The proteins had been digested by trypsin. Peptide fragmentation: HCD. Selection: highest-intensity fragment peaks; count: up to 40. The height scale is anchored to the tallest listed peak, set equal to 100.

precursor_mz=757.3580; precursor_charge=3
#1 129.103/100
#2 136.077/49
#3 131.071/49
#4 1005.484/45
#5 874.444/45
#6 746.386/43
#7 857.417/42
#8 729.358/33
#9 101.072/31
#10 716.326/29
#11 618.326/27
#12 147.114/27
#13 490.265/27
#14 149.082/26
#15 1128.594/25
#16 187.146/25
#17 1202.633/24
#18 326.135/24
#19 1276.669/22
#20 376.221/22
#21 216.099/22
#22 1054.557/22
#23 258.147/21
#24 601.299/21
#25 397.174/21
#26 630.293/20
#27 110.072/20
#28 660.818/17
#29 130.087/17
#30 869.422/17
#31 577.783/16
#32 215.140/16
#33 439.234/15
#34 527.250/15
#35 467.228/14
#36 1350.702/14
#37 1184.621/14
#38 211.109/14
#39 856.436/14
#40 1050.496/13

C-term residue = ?
K = lysine.

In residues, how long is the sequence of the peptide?
It contains 18 residues.

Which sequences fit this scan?
ITDHYKEYSQMQQQNTQK
How sure: 0.99

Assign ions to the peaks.
m/z 147.114: y1+
m/z 376.221: y3+
m/z 490.265: y4+
m/z 618.326: y5+
m/z 746.386: y6+
m/z 874.444: y7+
m/z 1005.484: y8+
m/z 215.140: b2+
m/z 467.228: b4+
m/z 630.293: b5+
m/z 1050.496: b8+
m/z 129.103: y1-H2O+
m/z 130.087: y1-NH3+
m/z 258.147: y2-NH3+
m/z 601.299: y5-NH3+
m/z 729.358: y6-NH3+
m/z 856.436: y7-H2O+
m/z 857.417: y7-NH3+
m/z 869.422: b7-H2O+
m/z 187.146: a2+
m/z 439.234: a4+
m/z 216.099: int(SQ)
m/z 101.072: immonium Q
m/z 110.072: immonium H
m/z 136.077: immonium Y

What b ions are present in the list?
b2, b4, b5 and b8.

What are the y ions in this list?
y1, y3, y4, y5, y6, y7 and y8.

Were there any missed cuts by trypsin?
Total missed: 1 (after K6).